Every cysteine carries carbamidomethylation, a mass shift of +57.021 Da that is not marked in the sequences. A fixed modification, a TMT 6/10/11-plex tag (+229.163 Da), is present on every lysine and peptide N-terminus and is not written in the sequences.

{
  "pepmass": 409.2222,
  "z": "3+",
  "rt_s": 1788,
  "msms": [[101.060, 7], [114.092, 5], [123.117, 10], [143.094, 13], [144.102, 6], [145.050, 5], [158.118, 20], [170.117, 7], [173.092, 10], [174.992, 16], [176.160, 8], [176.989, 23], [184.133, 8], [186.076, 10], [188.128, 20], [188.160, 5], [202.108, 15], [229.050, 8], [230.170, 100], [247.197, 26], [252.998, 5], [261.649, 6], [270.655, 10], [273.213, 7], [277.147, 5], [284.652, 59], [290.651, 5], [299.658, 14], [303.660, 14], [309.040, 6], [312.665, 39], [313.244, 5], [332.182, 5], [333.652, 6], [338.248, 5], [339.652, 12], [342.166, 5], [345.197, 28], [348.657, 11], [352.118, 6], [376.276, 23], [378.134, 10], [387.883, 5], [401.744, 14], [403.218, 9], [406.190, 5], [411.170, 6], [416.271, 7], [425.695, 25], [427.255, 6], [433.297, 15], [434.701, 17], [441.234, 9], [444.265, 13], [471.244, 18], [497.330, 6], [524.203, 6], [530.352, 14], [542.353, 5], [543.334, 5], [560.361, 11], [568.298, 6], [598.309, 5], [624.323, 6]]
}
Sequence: DVVDPGK with a calcium ion in place of two protons (+37.947 Da) (unlocalised) (very likely, 90%)
Measured neutral mass: 1224.645 Da
Peak identities:
- 376.276: y1
- 433.297: y2
- 530.352: y3
- 342.166: y4++
- 441.234: y6++
- 345.197: b1
- 444.265: b2
- 543.334: b3
- 333.652: y4-NH3++
- 416.271: a2
- 403.218: prec-H2O+++
- 230.170: cleaved tag

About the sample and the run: Biological source: Mus musculus. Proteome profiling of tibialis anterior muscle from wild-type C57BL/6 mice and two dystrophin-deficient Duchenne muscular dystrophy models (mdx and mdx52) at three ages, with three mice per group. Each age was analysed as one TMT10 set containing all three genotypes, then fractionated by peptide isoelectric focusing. Sample conditions: strain: C57BL/6 background; material: tibialis anterior muscle; health: mixed: healthy and Duchenne muscular dystrophy models; multiplexed genotypes: wild type, mdx, mdx52 (3 mice each); fraction: IEF fraction 21. Digest: trypsin. Instrument = Q Exactive; fragmentation = HCD.